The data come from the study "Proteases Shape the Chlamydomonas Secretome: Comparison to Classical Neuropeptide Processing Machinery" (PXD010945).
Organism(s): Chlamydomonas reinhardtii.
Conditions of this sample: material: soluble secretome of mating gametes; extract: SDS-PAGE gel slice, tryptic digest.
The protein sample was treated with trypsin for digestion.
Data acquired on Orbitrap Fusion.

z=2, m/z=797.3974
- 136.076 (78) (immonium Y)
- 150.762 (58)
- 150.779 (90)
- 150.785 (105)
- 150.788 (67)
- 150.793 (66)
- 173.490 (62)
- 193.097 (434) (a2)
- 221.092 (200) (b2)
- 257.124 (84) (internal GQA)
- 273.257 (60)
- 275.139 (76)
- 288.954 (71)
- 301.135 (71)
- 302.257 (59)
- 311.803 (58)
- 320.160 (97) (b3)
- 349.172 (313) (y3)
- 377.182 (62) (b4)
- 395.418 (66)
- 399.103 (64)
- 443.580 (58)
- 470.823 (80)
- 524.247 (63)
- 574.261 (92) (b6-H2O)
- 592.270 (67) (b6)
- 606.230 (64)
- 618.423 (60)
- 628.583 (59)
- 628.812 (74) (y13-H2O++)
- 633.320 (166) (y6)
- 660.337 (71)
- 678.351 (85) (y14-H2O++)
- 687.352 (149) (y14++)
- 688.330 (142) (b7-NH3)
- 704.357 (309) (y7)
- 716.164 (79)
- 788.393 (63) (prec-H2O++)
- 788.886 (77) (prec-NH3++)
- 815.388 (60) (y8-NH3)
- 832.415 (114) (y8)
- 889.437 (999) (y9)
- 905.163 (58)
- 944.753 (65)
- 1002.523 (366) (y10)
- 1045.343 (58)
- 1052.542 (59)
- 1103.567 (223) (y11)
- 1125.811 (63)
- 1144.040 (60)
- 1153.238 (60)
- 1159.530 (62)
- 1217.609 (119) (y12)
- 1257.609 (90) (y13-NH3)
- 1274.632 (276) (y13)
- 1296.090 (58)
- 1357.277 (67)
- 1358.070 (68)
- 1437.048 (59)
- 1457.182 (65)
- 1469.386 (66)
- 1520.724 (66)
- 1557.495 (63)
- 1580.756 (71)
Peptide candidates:
1. GYVGNTIGQANAVSDK [99%]
Modifications: none
Molecular formula: C67H108N20O25
Calculated monoisotopic mass: 1592.7794 Da
Mass error: +0.5 ppm
Matched intensity: 65%
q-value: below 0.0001
Species: Chlamydomonas reinhardtii